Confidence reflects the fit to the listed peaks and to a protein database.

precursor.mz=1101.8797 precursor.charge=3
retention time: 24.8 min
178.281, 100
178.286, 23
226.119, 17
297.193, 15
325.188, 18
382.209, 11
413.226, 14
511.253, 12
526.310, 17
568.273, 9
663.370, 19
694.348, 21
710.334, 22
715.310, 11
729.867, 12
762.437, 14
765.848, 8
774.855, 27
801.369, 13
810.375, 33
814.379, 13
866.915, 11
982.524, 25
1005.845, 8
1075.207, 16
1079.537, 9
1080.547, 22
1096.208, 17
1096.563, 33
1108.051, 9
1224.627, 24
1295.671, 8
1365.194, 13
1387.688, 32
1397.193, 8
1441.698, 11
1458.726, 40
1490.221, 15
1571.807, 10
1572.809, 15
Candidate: PGAVGEGMIFKDTDEALLAYQNGYVHLHTR picked at isotope +1
Certainty: moderate
Competing matches: EGAIGEGMVFKDANEALLAYQNGYVHLHTR (very weak); EGAIGEGMVFKDANEAILAYQNGYVHLHTR (very weak)
Marked peaks for the first candidate:
178.281, 100 = ?
178.286, 23 = ?
226.119, 17 = b3+
297.193, 15 = a4+
325.188, 18 = b4+
382.209, 11 = b5+
413.226, 14 = y3+
511.253, 12 = b6+
526.310, 17 = y4+
568.273, 9 = b7+
663.370, 19 = y5+
694.348, 21 = y11++
710.334, 22 = ?
715.310, 11 = ?
729.867, 12 = y12++
762.437, 14 = y6+
765.848, 8 = b15-NH3++
774.855, 27 = ?
801.369, 13 = b16-NH3++
810.375, 33 = ?
814.379, 13 = ?
866.915, 11 = ?
982.524, 25 = y8+
1005.845, 8 = ?
1075.207, 16 = ?
1079.537, 9 = y9-NH3+
1080.547, 22 = y9-NH3+ isotope
1096.208, 17 = ?
1096.563, 33 = y9+
1108.051, 9 = ?
1224.627, 24 = y10+
1295.671, 8 = ?
1365.194, 13 = ?
1387.688, 32 = y11+
1397.193, 8 = ?
1441.698, 11 = y12-NH3+
1458.726, 40 = y12+
1490.221, 15 = ?
1571.807, 10 = y13+
1572.809, 15 = y13+ isotope

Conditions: Crosslinking mass spectrometry was used to probe how binding of the delta subunit and HelD reshapes Bacillus subtilis RNA polymerase. RNAP purified from a helD/rpoE deletion strain was assembled alone, with delta, with HelD, or with both. Each complex was crosslinked with sulfo-SDA and analysed unfractionated and as size-exclusion fractions enriched for crosslinked peptides. Recorded for this sample: organism: Bacillus subtilis; material: purified RNA polymerase complex; genotype: RNAP from helD and rpoE (delta) deletion strain; treatment: HelD added; extract: SEC-enriched crosslinked peptides; fraction: SEC fraction 5. Digested with trypsin. Which instrument? Orbitrap Fusion Lumos.